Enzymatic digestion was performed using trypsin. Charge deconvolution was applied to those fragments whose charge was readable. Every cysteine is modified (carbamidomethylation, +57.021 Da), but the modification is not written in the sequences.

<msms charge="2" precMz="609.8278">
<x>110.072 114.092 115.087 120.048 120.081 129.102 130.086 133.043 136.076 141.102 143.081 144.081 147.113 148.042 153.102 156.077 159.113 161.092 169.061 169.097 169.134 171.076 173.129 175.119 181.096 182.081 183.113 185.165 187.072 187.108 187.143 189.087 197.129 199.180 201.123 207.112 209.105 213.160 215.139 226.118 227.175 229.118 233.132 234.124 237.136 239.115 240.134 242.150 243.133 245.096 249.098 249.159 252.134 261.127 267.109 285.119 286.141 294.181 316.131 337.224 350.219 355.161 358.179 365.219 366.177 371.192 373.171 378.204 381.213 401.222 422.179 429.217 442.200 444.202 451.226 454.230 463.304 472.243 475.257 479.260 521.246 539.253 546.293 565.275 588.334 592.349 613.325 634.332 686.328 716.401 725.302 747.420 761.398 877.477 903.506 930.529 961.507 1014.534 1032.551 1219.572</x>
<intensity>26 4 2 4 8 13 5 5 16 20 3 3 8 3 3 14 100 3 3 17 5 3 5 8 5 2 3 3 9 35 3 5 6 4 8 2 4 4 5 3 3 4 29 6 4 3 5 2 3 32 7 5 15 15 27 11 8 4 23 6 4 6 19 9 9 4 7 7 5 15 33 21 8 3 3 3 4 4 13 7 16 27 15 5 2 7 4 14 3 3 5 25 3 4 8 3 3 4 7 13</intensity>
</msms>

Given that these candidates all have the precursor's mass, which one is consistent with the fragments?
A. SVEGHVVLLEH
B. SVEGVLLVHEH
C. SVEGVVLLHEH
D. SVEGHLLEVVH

Candidate B, SVEGVLLVHEH. Matched b and y ion counts: 6 for A, 11 for B, 9 for C and 5 for D.

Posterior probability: 0.99
Fragment assignments:
ion	m/z
immonium H	110.072
y1+	156.077
a2+	159.113
b2-H2O+	169.097
b2+	187.108
y2-H2O+	267.109
y2+	285.119
VEG internal	286.141
LVH internal	350.219
b4-H2O+	355.161
VHE internal	366.177
b4+	373.171
y3+	422.179
b5-H2O+	454.230
LLVH internal	463.304
b5+	472.243
LVHE internal	479.260
y4+	521.246
y5+	634.332
y6+	747.420
y8+	903.506
y9-H2O+	1014.534
y9+	1032.551